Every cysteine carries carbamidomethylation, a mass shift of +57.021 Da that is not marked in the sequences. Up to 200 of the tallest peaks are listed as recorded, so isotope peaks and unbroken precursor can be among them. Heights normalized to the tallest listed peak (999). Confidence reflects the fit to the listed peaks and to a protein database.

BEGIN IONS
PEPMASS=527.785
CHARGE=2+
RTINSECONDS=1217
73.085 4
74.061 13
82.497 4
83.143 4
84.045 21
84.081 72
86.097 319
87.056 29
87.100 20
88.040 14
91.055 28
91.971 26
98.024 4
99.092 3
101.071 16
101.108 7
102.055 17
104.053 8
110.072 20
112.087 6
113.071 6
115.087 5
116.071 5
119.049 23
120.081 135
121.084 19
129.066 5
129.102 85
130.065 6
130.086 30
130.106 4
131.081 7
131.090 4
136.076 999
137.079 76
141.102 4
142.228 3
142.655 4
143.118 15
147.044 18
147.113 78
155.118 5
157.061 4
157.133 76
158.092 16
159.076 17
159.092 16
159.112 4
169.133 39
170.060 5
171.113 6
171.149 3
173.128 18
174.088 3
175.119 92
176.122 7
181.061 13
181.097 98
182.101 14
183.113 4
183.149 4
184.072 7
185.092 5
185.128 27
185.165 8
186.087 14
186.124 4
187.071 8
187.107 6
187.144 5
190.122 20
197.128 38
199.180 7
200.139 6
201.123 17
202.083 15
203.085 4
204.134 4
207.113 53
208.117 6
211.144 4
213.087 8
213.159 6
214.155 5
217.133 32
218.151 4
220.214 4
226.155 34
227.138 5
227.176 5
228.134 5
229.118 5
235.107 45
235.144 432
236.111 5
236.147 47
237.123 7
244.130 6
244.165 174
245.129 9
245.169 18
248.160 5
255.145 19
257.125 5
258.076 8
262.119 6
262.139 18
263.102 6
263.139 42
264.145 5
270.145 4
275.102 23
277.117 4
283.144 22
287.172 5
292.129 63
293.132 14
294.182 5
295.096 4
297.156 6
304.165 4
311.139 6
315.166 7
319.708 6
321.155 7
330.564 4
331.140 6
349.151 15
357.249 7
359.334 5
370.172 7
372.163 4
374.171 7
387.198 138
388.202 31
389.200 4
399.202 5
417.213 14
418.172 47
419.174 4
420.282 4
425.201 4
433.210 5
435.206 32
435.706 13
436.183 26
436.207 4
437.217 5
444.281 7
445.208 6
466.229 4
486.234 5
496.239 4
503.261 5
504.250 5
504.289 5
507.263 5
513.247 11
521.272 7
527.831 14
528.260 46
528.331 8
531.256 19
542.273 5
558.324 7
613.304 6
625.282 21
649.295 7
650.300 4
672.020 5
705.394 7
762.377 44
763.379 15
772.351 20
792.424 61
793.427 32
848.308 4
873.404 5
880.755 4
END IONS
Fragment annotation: y1 +K at 147.113 | y2 +P at 244.165 | y3 +L at 357.249 | y4 +S at 444.281 | y5 +N at 558.324 | y6 +F at 705.394 | y7 +S at 792.424 | b2 +YV at 263.139 | y1-H2O at 129.102 | y1-NH3 at 130.086 | y2-H2O at 226.155 | y2-NH3 at 227.138 | b2-H2O at 245.129 | a2 at 235.144 | internal-VS-CO at 159.112 | internal-SL-CO at 173.128 | internal-NS-CO at 174.088 | internal-SL-H2O at 183.113 | internal-LP-CO at 183.149 | internal-NS-H2O at 184.072 | internal-VS at 187.107 | internal-SL at 201.123 | internal-NS at 202.083 | internal-SF-CO at 207.113 | internal-LP at 211.144 | internal-SF at 235.107 | internal-FN at 262.119 | internal-NSL-H2O at 297.156 | internal-NSL at 315.166 | internal-SFN-H2O at 331.140 | internal-SFN at 349.151 | internal-SFNS at 436.183 | K-NH3 immonium at 84.081 | L/I immonium at 86.097 | N immonium at 87.056 | K immonium at 101.108 | F immonium at 120.081 | Y immonium at 136.076 | L/I immonium isotope at 87.100 | F immonium isotope at 121.084 | y1-H2O isotope at 130.106 | y1-NH3 isotope at 131.090 | Y immonium isotope at 137.079 | internal-NS isotope at 203.085 | internal-SF-CO isotope at 208.117 | internal-SF isotope at 236.111 | a2 isotope at 236.147 | y2 isotope at 245.169 | b2 isotope at 264.145 | y7 isotope at 793.427
Peptide candidates:
1. YVSFNSLPK | probable
Modified residues: none; Formula: C50H75N11O14; Share of listed intensity explained: 63%; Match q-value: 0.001; Order not shown by the fragments: Y1-V2

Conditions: The protein sample was treated with trypsin for digestion. Instrument: Q Exactive, HCD.